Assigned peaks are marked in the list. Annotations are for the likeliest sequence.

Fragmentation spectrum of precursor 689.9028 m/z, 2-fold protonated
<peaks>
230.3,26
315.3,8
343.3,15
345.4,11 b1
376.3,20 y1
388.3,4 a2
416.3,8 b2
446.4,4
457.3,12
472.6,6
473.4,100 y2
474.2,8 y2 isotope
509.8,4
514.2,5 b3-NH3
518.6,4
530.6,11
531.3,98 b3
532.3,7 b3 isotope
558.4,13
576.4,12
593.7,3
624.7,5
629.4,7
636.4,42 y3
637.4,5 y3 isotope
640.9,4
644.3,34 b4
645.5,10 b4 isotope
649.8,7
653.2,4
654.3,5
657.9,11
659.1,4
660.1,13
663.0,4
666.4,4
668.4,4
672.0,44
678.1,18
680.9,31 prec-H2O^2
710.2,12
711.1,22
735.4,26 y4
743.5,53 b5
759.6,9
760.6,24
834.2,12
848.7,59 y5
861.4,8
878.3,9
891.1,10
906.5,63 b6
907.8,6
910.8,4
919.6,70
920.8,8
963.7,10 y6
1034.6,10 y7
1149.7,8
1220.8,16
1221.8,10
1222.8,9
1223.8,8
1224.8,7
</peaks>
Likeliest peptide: (tmt)-DADIVYPK(tmt)
Estimated confidence: confident, 99%
Modified residues: a TMT 6/10/11-plex tag on the N-terminus and a TMT 6/10/11-plex tag on K8
Chemical formula: C58[13C]8H105N11[15N]2O18
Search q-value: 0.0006
Organism: Paratrimastix pyriformis

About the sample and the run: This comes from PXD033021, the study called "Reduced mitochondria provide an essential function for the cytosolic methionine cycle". Sample origin: Paratrimastix pyriformis. The sample: material: cells; tmt channels: differential centrifugation subcellular fractions (LOPIT). Digestion: trypsin. Instrument and fragmentation method: Orbitrap Fusion, CID. Fragment masses are of low resolution, good to about 0.5 m/z.